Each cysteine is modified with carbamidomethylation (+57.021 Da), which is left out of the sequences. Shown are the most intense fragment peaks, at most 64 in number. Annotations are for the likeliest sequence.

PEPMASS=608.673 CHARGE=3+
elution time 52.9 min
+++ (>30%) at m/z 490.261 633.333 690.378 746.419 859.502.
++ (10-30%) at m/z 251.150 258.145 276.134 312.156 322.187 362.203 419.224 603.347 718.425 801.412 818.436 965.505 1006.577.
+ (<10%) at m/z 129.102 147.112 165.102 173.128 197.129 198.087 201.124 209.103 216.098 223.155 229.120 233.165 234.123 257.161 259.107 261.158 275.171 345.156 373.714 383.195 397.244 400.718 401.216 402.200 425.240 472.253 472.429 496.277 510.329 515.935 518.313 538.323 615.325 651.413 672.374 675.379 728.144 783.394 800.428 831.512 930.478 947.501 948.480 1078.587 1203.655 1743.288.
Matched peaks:
147.11 → y1
275.17 → y2
362.20 → y3
419.22 → y4
490.26 → y5
603.35 → y6
690.38 → y7
818.44 → y8
965.51 → y9
1078.59 → y10
251.15 → b2
322.19 → b3
518.31 → b5
633.33 → b6
746.42 → b7
373.71 → b7++
859.50 → b8
1006.58 → b9
129.10 → y1-H2O
257.16 → y2-H2O
258.15 → y2-NH3
401.22 → y4-H2O
402.20 → y4-NH3
472.25 → y5-H2O
800.43 → y8-H2O
801.41 → y8-NH3
400.72 → y8-H2O++
947.50 → y9-H2O
948.48 → y9-NH3
615.33 → b6-H2O
1203.66 → b11-H2O
223.16 → a2
718.43 → a7
831.51 → a8
173.13 → internal-SI-CO
197.13 → internal-PV
198.09 → internal-QS-H2O
201.12 → internal-SI
209.10 → internal-HA
216.10 → internal-QS
229.12 → internal-DL
233.17 → internal-LF-CO
261.16 → internal-LF
276.13 → internal-FQ
312.16 → internal-PVD
383.20 → internal-APVD
425.24 → internal-PVDL
538.32 → internal-PVDLL
Candidates, best first:
* LHAPVDLLFQSIAGSQK [99%]
Modified residues: none; Calculated monoisotopic mass: 1822.9941 Da; Matched intensity: 91%; Bond coverage: 14 of 16; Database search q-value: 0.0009; Protein: Ethanolamine ammonia-lyase large subunit (eutB, E6MIA1); Location: 238-254; Species: Pseudoramibacter alactolyticus; Residues the ladder does not order: L1-H2, P4-V5

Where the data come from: The study's record names Anaerostipes caccae and Pseudoramibacter alactolyticus. Recorded for this sample: material: cells; time: mid-exponential phase. Enzymatic digestion was performed using trypsin. Peptides were fragmented with HCD and the spectra were recorded on Q Exactive.